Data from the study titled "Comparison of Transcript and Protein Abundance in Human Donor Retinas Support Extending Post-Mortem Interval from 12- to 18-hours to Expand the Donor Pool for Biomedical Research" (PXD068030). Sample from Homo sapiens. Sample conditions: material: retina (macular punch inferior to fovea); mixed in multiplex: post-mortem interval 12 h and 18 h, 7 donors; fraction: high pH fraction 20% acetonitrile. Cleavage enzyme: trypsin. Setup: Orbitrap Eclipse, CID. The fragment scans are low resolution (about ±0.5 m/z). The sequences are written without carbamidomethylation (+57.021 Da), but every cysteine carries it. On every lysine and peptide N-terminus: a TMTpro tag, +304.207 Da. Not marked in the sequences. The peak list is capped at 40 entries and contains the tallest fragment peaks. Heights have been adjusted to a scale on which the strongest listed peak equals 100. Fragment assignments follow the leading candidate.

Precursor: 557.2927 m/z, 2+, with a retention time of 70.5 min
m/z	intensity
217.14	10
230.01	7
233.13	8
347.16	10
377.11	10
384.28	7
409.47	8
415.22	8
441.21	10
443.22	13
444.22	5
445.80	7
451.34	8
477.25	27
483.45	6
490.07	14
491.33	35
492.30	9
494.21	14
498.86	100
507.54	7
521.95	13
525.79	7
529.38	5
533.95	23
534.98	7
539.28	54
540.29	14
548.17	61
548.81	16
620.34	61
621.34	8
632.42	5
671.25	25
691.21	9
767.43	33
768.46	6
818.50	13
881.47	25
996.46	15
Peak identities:
y_2 +DV	233.13
y_3 +N	347.16
y_4 +F	494.21
b_3 +SDI	620.34
b_4 +F	767.43
b_5 +N	881.47
b_6 +D	996.46
y_4-NH3	477.25
prec-H2O++	548.17
b_3 13C	621.34
b_4 13C	768.46
Top hit: SDIFNDV 0.99
Modified residues: only the fixed ones
Chemical formula: C43[13C]7H77N9[15N]2O17
Calculated mass: 1112.5674 Da
Intensity explained: 37%
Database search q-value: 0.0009
Source protein: G-protein coupled receptor-associated protein LMBRD2 (LMBRD2, Q68DH5)
Residues the ladder does not order: S1-I3